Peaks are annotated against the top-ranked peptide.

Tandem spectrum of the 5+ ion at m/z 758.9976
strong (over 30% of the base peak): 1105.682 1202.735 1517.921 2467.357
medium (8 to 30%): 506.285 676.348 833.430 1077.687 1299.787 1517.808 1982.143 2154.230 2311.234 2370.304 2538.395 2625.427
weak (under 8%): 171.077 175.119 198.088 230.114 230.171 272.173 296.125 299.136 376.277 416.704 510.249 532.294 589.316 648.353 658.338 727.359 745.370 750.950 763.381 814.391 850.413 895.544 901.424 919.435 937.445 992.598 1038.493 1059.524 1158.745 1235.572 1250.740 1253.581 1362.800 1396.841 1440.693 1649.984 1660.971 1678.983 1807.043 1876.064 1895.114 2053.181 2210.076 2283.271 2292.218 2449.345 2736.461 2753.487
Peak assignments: 376.277 = y1 | 1250.740 = y7 | 1895.114 = y11 | 1982.143 = y12 | 2053.181 = y13 | 2154.230 = y14 | 2283.271 = y15 | 2370.304 = y16 | 2467.357 = y17 | 2538.395 = y18 | 2625.427 = y19 | 2753.487 = y20 | 532.294 = b3 | 589.316 = b4 | 676.348 = b5 | 763.381 = b6 | 850.413 = b7 | 937.445 = b8 | 1038.493 = b9 | 1253.581 = b11 | 1807.043 = y10-NH3 | 2449.345 = y17-H2O | 2736.461 = y20-NH3 | 658.338 = b5-H2O | 745.370 = b6-H2O | 919.435 = b8-H2O | 1235.572 = b11-H2O | 648.353 = a5 | 230.114 = int TQ | 230.171 = intact tag
Likeliest peptide: (tmt)-SSQGSSSSTQSAPSETASASK(tmt)EK(tmt)ETSAEK(tmt)
Conf.: 0.99
Modified residues: a TMT 6/10/11-plex tag on the N-terminus, a TMT 6/10/11-plex tag on K21, a TMT 6/10/11-plex tag on K23 and a TMT 6/10/11-plex tag on K29
Formula: C144[13C]16H268N38[15N]4O62
Theoretical neutral mass: 3789.9527 Da
Bond coverage: 18 of 28
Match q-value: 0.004
Protein: MYND-type zinc finger-containing chromatin reader ZMYND8 (ZMYND8, Q9ULU4)
Location: 1085-1113
Stretches of unproven order: S1-Q3, A19-E22, K23-E28

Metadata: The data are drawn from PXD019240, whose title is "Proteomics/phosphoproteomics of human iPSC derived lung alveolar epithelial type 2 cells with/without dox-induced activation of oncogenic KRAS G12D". Source species: Homo sapiens. The sample: strain: iPSC line with NKX2-1 GFP and SFTPC tdTomato reporters; material: iPSC-derived alveolar epithelial type 2 cells; genotype: doxycycline-inducible KRAS G12D in AAVS1; extract: whole proteome; tmt mix: doxycycline vs vehicle. The digest was prepared with trypsin. The instrument in this experiment was Q Exactive HF-X. Where isotope peaks gave a fragment's charge, it was converted to its singly charged m/z.